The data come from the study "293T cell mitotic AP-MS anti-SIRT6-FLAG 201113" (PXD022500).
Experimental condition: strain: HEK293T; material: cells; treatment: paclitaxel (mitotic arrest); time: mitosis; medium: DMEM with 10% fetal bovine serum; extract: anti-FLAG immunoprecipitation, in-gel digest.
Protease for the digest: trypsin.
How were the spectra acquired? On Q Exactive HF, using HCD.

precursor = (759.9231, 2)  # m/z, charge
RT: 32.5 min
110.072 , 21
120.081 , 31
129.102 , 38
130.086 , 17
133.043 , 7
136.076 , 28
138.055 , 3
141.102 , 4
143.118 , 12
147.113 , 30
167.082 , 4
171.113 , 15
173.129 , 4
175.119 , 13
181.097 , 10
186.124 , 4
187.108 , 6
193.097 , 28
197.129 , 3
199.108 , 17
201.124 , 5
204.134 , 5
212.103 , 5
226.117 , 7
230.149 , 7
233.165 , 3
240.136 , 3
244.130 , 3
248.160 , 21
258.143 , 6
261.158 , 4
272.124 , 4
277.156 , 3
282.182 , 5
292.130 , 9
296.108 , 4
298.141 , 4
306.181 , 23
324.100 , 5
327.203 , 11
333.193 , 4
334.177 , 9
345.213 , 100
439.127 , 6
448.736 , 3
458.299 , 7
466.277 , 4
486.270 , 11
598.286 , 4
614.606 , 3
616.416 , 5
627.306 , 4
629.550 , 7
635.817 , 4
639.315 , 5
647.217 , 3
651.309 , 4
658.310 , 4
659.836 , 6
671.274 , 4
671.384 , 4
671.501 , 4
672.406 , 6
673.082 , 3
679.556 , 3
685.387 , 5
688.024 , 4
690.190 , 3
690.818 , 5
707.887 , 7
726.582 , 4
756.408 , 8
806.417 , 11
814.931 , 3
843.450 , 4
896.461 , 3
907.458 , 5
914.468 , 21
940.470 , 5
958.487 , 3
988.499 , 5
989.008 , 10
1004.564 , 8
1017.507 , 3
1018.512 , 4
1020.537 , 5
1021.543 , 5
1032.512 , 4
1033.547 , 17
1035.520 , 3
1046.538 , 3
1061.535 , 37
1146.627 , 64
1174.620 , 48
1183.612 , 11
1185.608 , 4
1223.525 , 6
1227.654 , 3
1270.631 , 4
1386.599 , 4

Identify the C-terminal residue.
K, lysine.

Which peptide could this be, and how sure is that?
TRLDNGVTGFIPTK
Assignment confidence: very likely, 90%

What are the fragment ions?
* 147.113 = y1
* 248.160 = y2
* 345.213 = y3
* 458.299 = y4
* 486.270 = b4
* 914.468 = b9
* 1061.535 = b10
* 1174.620 = b11
* 129.102 = y1-H2O
* 130.086 = y1-NH3
* 230.149 = y2-H2O
* 327.203 = y3-H2O
* 639.315 = b6-H2O
* 896.461 = b9-H2O
* 448.736 = b9-H2O^2
* 1033.547 = a10
* 1146.627 = a11
* 240.136 = int(GVT-H2O)
* 258.143 = int(GVT)
* 120.081 = F immonium

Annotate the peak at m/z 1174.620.
At m/z 1174.620 the ion is b11, which denotes the first 11 residues (TRLDNGVTGFI), charge 1+.